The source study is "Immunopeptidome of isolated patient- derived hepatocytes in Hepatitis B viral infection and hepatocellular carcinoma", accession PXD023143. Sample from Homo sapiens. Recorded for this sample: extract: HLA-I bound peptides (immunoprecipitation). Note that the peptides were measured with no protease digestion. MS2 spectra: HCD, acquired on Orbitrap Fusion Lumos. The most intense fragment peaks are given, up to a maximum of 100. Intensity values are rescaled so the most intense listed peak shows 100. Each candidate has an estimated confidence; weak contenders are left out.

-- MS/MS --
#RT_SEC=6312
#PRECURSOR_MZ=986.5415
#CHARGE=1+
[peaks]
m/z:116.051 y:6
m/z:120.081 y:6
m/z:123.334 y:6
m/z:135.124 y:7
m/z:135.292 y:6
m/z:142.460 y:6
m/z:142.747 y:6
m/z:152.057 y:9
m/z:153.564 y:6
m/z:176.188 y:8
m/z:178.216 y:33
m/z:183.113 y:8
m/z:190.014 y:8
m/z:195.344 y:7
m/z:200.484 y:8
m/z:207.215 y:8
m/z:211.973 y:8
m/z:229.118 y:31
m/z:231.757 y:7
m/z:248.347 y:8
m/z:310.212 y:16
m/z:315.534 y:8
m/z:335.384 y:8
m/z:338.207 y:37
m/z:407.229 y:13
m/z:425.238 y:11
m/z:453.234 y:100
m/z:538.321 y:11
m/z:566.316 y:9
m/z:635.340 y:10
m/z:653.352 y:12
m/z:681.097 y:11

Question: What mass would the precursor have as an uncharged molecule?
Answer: 985.534 Da = 1 × (m/z − 1.00728).

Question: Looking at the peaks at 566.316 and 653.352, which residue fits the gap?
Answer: The peaks are 87.036 apart, matching serine (S) with residue mass 87.032.

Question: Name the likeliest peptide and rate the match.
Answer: (-17.03)-QLIDLSTTL
Conf.: 0.98

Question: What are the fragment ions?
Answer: 338.21 (b3) | 453.23 (b4) | 566.32 (b5) | 653.35 (b6) | 635.34 (b6-H2O) | 310.21 (a3) | 425.24 (a4) | 538.32 (a5) | 229.12 (int(ID))

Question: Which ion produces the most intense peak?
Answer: The peak at m/z 453.234 is the ion b4, which here means the first 4 residues (QLID), charge 1+.

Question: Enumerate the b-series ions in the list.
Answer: b3, b4, b5 and b6.

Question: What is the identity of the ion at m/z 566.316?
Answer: That's b5 at m/z 566.316, in other words the first 5 residues (QLIDL), charge 1+.